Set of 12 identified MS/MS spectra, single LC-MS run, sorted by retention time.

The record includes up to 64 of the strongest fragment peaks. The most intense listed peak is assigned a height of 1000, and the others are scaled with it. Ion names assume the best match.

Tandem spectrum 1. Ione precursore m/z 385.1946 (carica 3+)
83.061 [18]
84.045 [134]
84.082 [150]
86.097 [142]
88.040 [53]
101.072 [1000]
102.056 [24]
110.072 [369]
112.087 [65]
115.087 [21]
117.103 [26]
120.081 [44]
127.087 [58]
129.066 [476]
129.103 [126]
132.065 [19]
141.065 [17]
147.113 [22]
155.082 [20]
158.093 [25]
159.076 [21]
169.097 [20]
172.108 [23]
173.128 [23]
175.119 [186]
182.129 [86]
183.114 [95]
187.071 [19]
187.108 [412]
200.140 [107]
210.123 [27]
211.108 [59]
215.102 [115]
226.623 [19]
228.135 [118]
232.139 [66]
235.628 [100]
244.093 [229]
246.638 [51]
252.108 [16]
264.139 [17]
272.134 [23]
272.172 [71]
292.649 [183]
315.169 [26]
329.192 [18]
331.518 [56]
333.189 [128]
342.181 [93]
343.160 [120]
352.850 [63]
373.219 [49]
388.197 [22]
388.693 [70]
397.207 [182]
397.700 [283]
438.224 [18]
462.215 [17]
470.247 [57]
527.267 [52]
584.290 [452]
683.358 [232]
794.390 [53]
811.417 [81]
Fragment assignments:
175.119  y1 +R
232.139  y2 +G
333.189  y3 +T
470.247  y4 +H
235.628  y4^2
527.267  y5 +G
264.139  y5^2
584.290  y6 +G
292.649  y6^2
683.358  y7 +V
342.181  y7^2
811.417  y8 +Q
129.066  b2 +GA
244.093  b3 +D
343.160  b4 +V
158.093  y1-NH3
226.623  y4-H2O^2
794.390  y8-NH3
397.207  y8-H2O^2
397.700  y8-NH3^2
101.072  a2
315.169  a4
141.065  internal TG-H2O
159.076  internal TG
187.071  internal AD
187.108  internal DV-CO
200.140  internal VQ-CO
215.102  internal DV
228.135  internal VQ
252.108  internal GGH
84.045  Q-NH3 immonium
88.040  D immonium
110.072  H immonium
112.087  R-NH3 immonium
Candidate: GADVQVGGHTGR - 0.99
Calculated monoisotopic mass: 1152.5636 Da

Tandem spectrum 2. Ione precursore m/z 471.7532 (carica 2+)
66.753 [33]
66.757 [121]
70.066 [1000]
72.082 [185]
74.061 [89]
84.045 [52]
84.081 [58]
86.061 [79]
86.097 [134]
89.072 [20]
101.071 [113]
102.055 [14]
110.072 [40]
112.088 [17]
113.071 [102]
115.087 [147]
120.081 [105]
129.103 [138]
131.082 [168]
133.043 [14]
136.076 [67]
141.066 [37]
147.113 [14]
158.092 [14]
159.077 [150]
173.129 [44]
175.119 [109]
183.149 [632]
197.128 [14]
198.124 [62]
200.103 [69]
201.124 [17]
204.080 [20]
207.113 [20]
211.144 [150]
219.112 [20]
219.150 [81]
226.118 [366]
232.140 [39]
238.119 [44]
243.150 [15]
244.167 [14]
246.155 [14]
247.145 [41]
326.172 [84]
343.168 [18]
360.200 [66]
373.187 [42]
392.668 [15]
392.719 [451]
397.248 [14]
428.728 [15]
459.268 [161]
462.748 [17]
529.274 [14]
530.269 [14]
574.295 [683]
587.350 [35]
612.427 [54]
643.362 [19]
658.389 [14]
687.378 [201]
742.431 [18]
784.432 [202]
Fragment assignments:
175.119  y1 +R
232.140  y2 +G
360.200  y3 +Q
459.268  y4 +V
574.295  y5 +D
687.378  y6 +I
784.432  y7 +P
392.719  y7^2
159.077  b2 +GT
158.092  y1-NH3
141.066  b2-H2O
238.119  b3-H2O
131.082  a2
462.748  parent-H2O^2
183.149  internal PI-CO
211.144  internal PI
326.172  internal PID
70.066  P immonium
72.082  V immonium
74.061  T immonium
84.045  Q-NH3 immonium
86.097  L/I immonium
101.071  Q immonium
112.088  R-NH3 immonium
Candidate: GTPIDVQGR - 0.99
Calculated monoisotopic mass: 941.4930 Da

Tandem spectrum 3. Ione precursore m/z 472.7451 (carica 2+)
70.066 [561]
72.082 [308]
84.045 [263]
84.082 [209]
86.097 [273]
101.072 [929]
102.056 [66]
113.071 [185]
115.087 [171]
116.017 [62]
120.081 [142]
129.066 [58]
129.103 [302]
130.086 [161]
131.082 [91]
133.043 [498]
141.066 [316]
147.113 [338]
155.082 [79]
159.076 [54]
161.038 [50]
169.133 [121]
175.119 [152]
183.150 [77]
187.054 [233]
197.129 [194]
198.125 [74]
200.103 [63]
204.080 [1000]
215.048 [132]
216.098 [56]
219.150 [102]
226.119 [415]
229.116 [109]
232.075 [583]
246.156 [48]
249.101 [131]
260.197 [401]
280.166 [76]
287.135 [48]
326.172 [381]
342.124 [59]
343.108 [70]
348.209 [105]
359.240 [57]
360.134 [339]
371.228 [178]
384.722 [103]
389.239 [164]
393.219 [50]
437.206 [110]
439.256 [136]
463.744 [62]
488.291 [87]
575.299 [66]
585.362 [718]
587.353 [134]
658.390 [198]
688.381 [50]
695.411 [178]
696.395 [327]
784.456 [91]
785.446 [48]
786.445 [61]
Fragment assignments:
147.113  y1 +K
260.197  y2 +L
389.239  y3 +E
585.362  y5 +PV
784.456  y7 +AQ
232.075  b2 +C(cam)A
360.134  b3 +Q
129.103  y1-H2O
130.086  y1-NH3
371.228  y3-H2O
695.411  y6-H2O
696.395  y6-NH3
348.209  y6-H2O^2
342.124  b3-H2O
343.108  b3-NH3
133.043  a1
204.080  a2
463.744  parent-H2O^2
169.133  internal PV-CO
197.129  internal PV
198.125  internal QP-CO
200.103  internal AQ
226.119  internal QP
229.116  internal VE
326.172  internal PVE
439.256  internal PVEL
70.066  P immonium
72.082  V immonium
84.045  E-H2O immonium
84.082  K-NH3 immonium
86.097  L/I immonium
101.072  Q immonium
102.056  E immonium
Candidate: C(cam)AQPVELK - 0.99
Calculated monoisotopic mass: 943.4797 Da
Probable second peptide in the scan: ASQAVELAR (2+), giving b2 159.076, y1 175.119, y2 246.156, b3 287.135, y3 359.240, y5 587.353, y6 658.390, y7 786.445

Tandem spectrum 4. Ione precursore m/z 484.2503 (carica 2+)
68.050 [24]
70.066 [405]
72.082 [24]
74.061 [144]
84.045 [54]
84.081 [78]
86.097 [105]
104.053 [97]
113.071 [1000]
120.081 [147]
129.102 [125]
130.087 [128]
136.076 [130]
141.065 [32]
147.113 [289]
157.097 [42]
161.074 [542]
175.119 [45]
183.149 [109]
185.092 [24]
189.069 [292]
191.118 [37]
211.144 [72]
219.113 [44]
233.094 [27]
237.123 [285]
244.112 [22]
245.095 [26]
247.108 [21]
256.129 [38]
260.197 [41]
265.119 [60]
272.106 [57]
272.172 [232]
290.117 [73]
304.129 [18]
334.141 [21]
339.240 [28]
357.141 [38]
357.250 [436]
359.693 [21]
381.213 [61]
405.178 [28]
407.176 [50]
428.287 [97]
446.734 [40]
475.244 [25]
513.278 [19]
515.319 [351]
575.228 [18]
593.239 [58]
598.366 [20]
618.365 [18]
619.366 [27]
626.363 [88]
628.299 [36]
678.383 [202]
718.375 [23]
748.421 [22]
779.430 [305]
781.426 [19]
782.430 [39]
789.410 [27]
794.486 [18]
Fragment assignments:
147.113  y1 +K
260.197  y2 +I
357.250  y3 +P
428.287  y4 +A
515.319  y5 +S
678.383  y6 +Y
779.430  y7 +T
189.069  b2 +GM
290.117  b3 +T
129.102  y1-H2O
130.087  y1-NH3
339.240  y3-H2O
381.213  y7-H2O^2
446.734  y8-H2O^2
272.106  b3-H2O
593.239  b6-H2O
161.074  a2
475.244  parent-H2O^2
183.149  internal PI-CO
211.144  internal PI
233.094  internal MT
237.123  internal TY-CO
247.108  internal TY-H2O
256.129  internal SAP
265.119  internal TY
70.066  P immonium
74.061  T immonium
84.081  K-NH3 immonium
86.097  L/I immonium
104.053  M immonium
136.076  Y immonium
Candidate: GMTYSAPIK - 0.99
Calculated monoisotopic mass: 966.4845 Da

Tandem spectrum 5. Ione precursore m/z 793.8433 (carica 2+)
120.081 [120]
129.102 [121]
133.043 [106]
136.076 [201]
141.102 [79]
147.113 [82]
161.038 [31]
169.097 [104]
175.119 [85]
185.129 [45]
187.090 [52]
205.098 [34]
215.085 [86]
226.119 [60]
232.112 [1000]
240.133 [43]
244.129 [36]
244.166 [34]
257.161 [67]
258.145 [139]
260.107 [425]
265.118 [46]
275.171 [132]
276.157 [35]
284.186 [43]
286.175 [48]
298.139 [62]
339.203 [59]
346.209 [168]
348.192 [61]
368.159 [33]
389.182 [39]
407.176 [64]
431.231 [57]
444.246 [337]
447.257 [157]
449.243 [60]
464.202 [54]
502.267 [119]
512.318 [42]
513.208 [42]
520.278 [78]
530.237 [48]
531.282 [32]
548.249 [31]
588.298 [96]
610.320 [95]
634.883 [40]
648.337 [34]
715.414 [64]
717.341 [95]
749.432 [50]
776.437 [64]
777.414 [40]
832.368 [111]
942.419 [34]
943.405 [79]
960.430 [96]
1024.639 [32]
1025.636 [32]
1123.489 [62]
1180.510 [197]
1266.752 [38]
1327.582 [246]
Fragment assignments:
147.113  y1 +K
276.157  y2 +E
444.246  y4 +PA
531.282  y5 +S
588.298  y6 +G
717.341  y7 +E
832.368  y8 +D
960.430  y9 +Q
1123.489  y10 +Y
1180.510  y11 +G
1327.582  y12 +F
260.107  b2 +C(cam)V
407.176  b3 +F
464.202  b4 +G
129.102  y1-H2O
258.145  y2-H2O
942.419  y9-H2O
943.405  y9-NH3
133.043  a1
232.112  a2
141.102  internal PA-CO
169.097  internal PA
205.098  internal FG
298.139  internal PAE
368.159  internal FGY
120.081  F immonium
136.076  Y immonium
Candidate: C(cam)VFGYQDEGSPAEK - 0.99
Calculated monoisotopic mass: 1585.6719 Da

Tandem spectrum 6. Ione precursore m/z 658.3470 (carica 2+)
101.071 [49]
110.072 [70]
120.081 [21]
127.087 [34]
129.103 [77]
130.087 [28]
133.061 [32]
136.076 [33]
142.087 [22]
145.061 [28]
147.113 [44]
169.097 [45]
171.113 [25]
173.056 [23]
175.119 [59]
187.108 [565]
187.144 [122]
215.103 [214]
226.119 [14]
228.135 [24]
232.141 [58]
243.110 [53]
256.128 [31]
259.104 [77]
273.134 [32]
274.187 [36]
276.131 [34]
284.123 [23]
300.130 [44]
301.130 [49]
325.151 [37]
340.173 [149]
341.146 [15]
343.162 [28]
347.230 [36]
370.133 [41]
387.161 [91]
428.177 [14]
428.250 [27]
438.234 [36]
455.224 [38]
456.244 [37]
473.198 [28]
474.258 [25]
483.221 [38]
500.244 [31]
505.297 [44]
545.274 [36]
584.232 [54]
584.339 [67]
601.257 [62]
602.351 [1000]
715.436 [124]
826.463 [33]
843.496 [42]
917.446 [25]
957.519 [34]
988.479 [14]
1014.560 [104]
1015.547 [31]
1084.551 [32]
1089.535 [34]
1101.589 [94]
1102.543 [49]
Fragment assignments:
147.113  y1 +K
347.230  y3 +SL
505.297  y5 +GT
602.351  y6 +P
715.436  y7 +I
843.496  y8 +Q
1014.560  y10 +GN
1101.589  y11 +S
215.103  b2 +DV
473.198  b5 +SGN
601.257  b6 +Q
129.103  y1-H2O
130.087  y1-NH3
584.339  y6-H2O
826.463  y8-NH3
284.123  b3-H2O
341.146  b4-H2O
584.232  b6-NH3
187.108  a2
145.061  internal SG
243.110  internal NQ
256.128  internal PGT
259.104  internal SGN
300.130  internal GNQ
343.162  internal PGTS
387.161  internal SGNQ
456.244  internal PGTSL
101.071  Q immonium
Candidate: DVSGNQIPGTSLK - 0.99
Calculated monoisotopic mass: 1314.6779 Da

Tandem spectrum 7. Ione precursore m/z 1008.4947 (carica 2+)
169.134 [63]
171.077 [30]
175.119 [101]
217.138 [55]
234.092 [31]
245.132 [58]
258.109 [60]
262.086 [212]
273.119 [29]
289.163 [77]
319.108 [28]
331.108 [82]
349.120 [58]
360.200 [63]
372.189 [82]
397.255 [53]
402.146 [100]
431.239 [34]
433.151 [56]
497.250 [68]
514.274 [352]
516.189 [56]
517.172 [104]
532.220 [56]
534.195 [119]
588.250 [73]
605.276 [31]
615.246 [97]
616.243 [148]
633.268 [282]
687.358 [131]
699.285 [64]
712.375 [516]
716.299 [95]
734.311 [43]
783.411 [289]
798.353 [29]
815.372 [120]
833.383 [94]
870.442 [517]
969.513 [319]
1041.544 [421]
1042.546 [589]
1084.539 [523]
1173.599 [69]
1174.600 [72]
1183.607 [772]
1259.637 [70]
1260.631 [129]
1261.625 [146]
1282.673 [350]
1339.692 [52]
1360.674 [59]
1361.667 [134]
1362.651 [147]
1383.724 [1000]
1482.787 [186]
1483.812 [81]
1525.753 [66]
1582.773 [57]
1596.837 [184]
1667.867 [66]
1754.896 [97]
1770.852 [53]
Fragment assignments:
175.119  y1 +R
289.163  y2 +N
360.200  y3 +A
514.274  y5 +PG
712.375  y7 +PT
783.411  y8 +A
870.442  y9 +S
969.513  y10 +V
1084.539  y11 +D
1183.607  y12 +V
1282.673  y13 +V
1383.724  y14 +T
1482.787  y15 +V
1596.837  y16 +N
1667.867  y17 +A
1754.896  y18 +S
262.086  b2 +TC(cam)
349.120  b3 +S
534.195  b5 +AN
633.268  b6 +V
734.311  b7 +T
833.383  b8 +V
497.250  y5-NH3
331.108  b3-H2O
402.146  b4-H2O
516.189  b5-H2O
517.172  b5-NH3
616.243  b6-NH3
716.299  b7-H2O
815.372  b8-H2O
234.092  a2
605.276  a6
273.119  internal SAN
319.108  internal C(cam)SA
372.189  internal SANV
433.151  internal C(cam)SAN
Candidate: TC(cam)SANVTVVDVSAPTPGANR - 0.99
Calculated monoisotopic mass: 2014.9742 Da

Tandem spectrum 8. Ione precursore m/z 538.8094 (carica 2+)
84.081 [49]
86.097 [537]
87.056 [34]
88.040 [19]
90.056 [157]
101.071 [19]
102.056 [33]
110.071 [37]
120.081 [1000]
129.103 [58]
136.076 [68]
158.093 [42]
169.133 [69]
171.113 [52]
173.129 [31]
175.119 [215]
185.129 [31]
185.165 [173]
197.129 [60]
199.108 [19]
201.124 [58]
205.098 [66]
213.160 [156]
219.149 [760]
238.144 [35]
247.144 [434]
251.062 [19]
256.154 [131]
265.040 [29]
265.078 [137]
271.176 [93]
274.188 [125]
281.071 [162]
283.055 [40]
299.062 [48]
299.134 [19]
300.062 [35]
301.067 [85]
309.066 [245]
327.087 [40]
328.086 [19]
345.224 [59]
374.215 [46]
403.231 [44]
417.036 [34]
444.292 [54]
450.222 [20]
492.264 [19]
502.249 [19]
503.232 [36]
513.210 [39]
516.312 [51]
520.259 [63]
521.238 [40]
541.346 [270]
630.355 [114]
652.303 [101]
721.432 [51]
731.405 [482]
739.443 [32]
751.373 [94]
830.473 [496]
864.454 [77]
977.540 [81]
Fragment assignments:
175.119  y1 +R
274.188  y2 +V
403.231  y3 +E
516.312  y4 +L
630.355  y5 +N
731.405  y6 +T
830.473  y7 +V
977.540  y8 +F
247.144  b2 +VF
158.093  y1-NH3
219.149  a2
173.129  internal VT-CO
201.124  internal VT
86.097  L/I immonium
87.056  N immonium
102.056  E immonium
120.081  F immonium
Candidate: VFVTNLEVR - 0.99
Calculated monoisotopic mass: 1075.6026 Da

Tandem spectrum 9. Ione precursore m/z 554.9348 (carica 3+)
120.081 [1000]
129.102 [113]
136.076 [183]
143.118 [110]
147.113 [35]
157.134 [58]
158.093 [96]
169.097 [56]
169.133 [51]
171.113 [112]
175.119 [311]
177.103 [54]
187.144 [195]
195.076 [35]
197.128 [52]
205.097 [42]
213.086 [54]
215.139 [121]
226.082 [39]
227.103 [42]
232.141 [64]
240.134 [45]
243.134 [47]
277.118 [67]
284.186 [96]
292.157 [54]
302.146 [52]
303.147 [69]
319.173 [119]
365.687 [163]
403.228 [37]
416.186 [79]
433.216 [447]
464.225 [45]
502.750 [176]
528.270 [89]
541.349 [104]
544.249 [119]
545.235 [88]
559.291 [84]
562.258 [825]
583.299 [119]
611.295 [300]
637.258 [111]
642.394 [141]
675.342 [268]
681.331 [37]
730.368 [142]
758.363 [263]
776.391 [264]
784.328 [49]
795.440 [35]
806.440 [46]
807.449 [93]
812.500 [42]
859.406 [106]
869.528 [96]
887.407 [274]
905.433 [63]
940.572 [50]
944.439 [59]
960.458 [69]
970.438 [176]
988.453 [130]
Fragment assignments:
175.119  y1 +R
232.141  y2 +G
319.173  y3 +S
433.216  y4 +N
562.258  y5 +E
675.342  y6 +L
776.391  y7 +T
905.433  y8 +E
464.225  b4
611.295  b5 +F
758.363  b6 +F
887.407  b7 +E
988.453  b8 +T
158.093  y1-NH3
302.146  y3-NH3
416.186  y4-NH3
544.249  y5-H2O
545.235  y5-NH3
303.147  b2-NH3
970.438  b8-H2O
583.299  a5
730.368  a6
859.406  a7
960.458  a8
177.103  internal GF-CO
187.144  internal TL-CO
197.128  internal TL-H2O
205.097  internal GF
215.139  internal TL
243.134  internal LE
277.118  internal FE
120.081  F immonium
136.076  Y immonium
Candidate: YRSGFFETLENSGR - 0.99
Calculated monoisotopic mass: 1661.7798 Da

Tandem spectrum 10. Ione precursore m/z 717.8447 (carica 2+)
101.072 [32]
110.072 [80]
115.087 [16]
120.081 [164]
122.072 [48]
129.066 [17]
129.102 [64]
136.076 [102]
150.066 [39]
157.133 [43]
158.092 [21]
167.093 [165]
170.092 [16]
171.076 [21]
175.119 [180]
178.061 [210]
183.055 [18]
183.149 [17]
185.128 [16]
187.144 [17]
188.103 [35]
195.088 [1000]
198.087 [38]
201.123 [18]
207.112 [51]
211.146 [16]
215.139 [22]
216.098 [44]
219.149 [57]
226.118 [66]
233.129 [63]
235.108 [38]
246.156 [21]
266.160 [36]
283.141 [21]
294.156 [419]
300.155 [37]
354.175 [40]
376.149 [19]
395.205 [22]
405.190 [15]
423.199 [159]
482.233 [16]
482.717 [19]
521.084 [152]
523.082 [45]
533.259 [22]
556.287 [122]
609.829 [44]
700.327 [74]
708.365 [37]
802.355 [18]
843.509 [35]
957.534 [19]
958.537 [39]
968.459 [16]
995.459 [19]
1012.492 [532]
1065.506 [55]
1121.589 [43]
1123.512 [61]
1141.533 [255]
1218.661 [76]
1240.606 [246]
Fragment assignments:
175.119  y1 +R
246.156  y2 +A
556.287  y4 +FY
802.355  y6 +MD
1012.492  y8 +PL
1141.533  y9 +E
1240.606  y10 +V
195.088  b2 +GH
294.156  b3 +V
423.199  b4 +E
158.092  y1-NH3
995.459  y8-NH3
405.190  b4-H2O
167.093  a2
266.160  a3
395.205  a4
207.112  internal YA-CO
235.108  internal YA
110.072  H immonium
120.081  F immonium
136.076  Y immonium
Candidate: GHVEPLMDFYAR - 0.99
Calculated monoisotopic mass: 1433.6762 Da

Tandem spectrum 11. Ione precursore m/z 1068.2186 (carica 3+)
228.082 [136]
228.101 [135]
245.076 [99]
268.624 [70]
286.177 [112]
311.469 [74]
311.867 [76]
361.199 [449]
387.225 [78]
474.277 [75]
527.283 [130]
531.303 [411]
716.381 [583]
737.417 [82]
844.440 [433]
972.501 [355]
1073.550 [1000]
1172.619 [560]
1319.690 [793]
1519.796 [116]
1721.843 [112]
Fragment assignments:
361.199  y2 +WR
474.277  y3 +L
531.303  y4 +G
716.381  y6 +GQ
844.440  y7 +Q
972.501  y8 +Q
1073.550  y9 +T
1172.619  y10 +V
1319.690  y11 +F
1519.796  y13 +SL
1721.843  y15 +SD
286.177  b3 +TLA
387.225  b4 +T
527.283  b6-H2O
737.417  b8-H2O
245.076  internal DE
Candidate: TLATTGPIAGLAVDEASDSLFVTQQGQGLWR - 0.90
Calculated monoisotopic mass: 3201.6306 Da

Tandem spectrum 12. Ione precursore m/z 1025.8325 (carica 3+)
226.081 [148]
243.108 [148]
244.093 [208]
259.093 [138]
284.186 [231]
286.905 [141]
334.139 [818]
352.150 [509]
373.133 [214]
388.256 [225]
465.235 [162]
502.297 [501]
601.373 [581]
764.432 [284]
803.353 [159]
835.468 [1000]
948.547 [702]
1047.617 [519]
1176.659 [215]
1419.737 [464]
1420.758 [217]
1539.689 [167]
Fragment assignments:
388.256  y4
502.297  y5 +N
601.373  y6 +V
764.432  y7 +Y
835.468  y8 +A
948.547  y9 +L
1047.617  y10 +V
1176.659  y11 +E
1419.737  y13 +NE
352.150  b3 +STY
465.235  b4 +I
334.139  b3-H2O
226.081  internal NE-H2O
243.108  internal QN
244.093  internal NE
259.093  internal EE
373.133  internal NEE
Candidate: STYITDDTEQNAAFVNEEVLAYVNGAIK - 0.90
Calculated monoisotopic mass: 3074.4720 Da

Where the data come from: The sample material stems from Myxococcus xanthus DK 1622. Cells lysed in 2% SLS at 95 °C, reduced (TCEP), alkylated (iodoacetamide), acetone precipitated, trypsin digested, C18 desalted; nanoLC C18 120 min gradient on Q Exactive Plus, data-dependent MS/MS, label-free quantification (iBAQ). Sample details: strain: DK1622 derivative. Proteolytic enzyme: trypsin.